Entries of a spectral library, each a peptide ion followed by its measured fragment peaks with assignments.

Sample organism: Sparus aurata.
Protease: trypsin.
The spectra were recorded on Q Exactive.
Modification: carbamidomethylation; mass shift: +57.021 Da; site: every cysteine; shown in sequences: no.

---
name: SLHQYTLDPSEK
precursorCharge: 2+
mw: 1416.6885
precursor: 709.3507
msms:
- [101.071, 8, "imm Q"]
- [102.055, 7, "imm E"]
- [110.071, 60, "imm H"]
- [120.080, 6]
- [129.102, 23, "y1-H2O"]
- [130.086, 9, "y1-NH3"]
- [136.075, 7, "imm Y"]
- [138.065, 5]
- [147.112, 21, "y1"]
- [155.092, 6]
- [155.117, 6]
- [157.096, 6, "int(PS-CO)"]
- [167.081, 6, "int(PS-H2O)"]
- [173.127, 33, "a2"]
- [175.118, 15]
- [183.112, 5, "b2-H2O"]
- [185.091, 8, "int(PS)"]
- [185.164, 6]
- [201.086, 6]
- [201.122, 15, "b2"]
- [203.120, 4]
- [231.115, 5]
- [240.133, 6]
- [244.165, 5]
- [251.149, 6, "int(LH)"]
- [258.143, 12, "y2-H2O"]
- [266.123, 20, "int(HQ)"]
- [266.147, 10]
- [276.153, 11, "y2"]
- [284.159, 29]
- [296.122, 8, "int(PSE-H2O)"]
- [302.169, 6]
- [314.133, 7, "int(PSE)"]
- [320.170, 16, "b3-H2O"]
- [331.195, 5]
- [338.180, 29, "b3"]
- [355.207, 10]
- [363.184, 12, "y3"]
- [383.226, 5]
- [442.227, 11, "y4-H2O"]
- [460.237, 100, "y4"]
- [466.238, 16, "b4"]
- [501.757, 10]
- [508.763, 7]
- [575.264, 4, "y5"]
- [591.772, 5]
- [596.301, 5]
- [609.289, 22, "y10 2+"]
- [629.297, 8, "b5"]
- [644.345, 5]
- [645.351, 5]
- [660.353, 8]
- [699.829, 6]
- [712.331, 4, "b6-H2O"]
- [720.317, 5]
- [758.342, 18]
- [789.392, 7, "y7"]
- [833.405, 5]
- [941.426, 5, "b8-NH3"]
- [952.457, 17, "y8"]
- [958.458, 17, "b8"]
- [1016.520, 35]
- [1063.487, 6, "y9-NH3"]
- [1080.516, 13, "y9"]
Conf.: near certain

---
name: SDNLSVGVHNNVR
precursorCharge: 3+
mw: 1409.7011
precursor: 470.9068
msms:
- [101.071, 24]
- [102.055, 61]
- [110.071, 93, "imm H"]
- [115.050, 32]
- [120.080, 36]
- [129.102, 57]
- [130.086, 21]
- [131.081, 22]
- [136.075, 21]
- [141.065, 13]
- [141.102, 14]
- [143.117, 11]
- [147.112, 29]
- [155.081, 24]
- [157.060, 87]
- [159.076, 16]
- [159.112, 51, "int(SV-CO)"]
- [169.096, 12, "int(SV-H2O)"]
- [173.091, 67]
- [175.071, 58, "a2"]
- [175.118, 70, "y1"]
- [183.112, 18, "int(LS-H2O)"]
- [187.071, 12]
- [187.107, 16, "int(SV)"]
- [200.138, 46, "int(NL-CO)"]
- [201.086, 30]
- [201.122, 19, "int(LS)"]
- [203.065, 71, "b2"]
- [228.133, 23, "int(NL)"]
- [230.076, 18, "int(DN)"]
- [240.133, 10]
- [244.092, 14]
- [244.128, 21, "int(SVG)"]
- [246.155, 12]
- [274.186, 23, "y2"]
- [297.154, 14]
- [298.138, 12]
- [312.176, 15]
- [317.108, 22, "b3"]
- [320.168, 83, "y5 2+"]
- [367.159, 13]
- [369.702, 11, "y6 2+"]
- [388.229, 12, "y3"]
- [395.155, 10]
- [398.213, 65, "y7 2+"]
- [447.747, 45, "y8 2+"]
- [475.239, 16]
- [480.255, 13]
- [491.263, 62, "y9 2+"]
- [502.271, 55, "y4"]
- [547.804, 14, "y10 2+"]
- [563.291, 14]
- [564.294, 19]
- [589.281, 27]
- [593.810, 28]
- [594.297, 19]
- [596.350, 13]
- [639.329, 85, "y5"]
- [736.349, 39]
- [738.401, 14, "y6"]
- [753.354, 13]
- [795.418, 100, "y7"]
- [894.486, 27, "y8"]
- [981.517, 34, "y9"]
Conf.: near certain